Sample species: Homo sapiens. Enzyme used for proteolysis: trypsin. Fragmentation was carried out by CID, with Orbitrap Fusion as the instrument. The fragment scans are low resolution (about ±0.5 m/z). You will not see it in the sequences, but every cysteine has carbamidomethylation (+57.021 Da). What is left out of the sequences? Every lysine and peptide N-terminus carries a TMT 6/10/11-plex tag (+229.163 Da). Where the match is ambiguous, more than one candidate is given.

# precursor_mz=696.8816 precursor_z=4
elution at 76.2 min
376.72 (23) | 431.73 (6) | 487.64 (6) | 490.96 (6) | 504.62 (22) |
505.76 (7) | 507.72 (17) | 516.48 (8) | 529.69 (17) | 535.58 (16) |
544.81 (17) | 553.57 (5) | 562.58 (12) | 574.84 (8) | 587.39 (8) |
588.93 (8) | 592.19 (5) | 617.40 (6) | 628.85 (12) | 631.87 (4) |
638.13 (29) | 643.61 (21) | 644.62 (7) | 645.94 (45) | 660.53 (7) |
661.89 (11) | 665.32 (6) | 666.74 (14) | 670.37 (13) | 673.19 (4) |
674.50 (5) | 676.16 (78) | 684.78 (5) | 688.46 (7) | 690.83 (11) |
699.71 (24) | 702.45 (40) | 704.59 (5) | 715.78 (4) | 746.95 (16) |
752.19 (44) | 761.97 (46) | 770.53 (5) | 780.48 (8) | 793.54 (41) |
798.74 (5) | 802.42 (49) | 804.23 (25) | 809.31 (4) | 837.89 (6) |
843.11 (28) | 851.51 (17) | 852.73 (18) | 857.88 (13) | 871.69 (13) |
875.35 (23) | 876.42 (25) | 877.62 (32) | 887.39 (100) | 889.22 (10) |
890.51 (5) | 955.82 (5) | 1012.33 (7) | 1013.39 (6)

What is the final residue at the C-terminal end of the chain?
That is lysine (K).

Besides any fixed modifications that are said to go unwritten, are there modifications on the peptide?
No, nothing to report.

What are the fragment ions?
504.62 is y2 +QK; 875.35 is y5 +NAW; 587.39 is b1 +K; 802.42 is b12++; 851.51 is b13++ +V; 887.39 is b14++ +A; 955.82 is b15++ +H; 505.76 is y2 iso1

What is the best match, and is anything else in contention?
{"KCGGPGCGGLVTVAHNAWQK": "90%"}

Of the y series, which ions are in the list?
y2 and y5.

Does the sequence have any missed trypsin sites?
Missed sites: 1, after K1.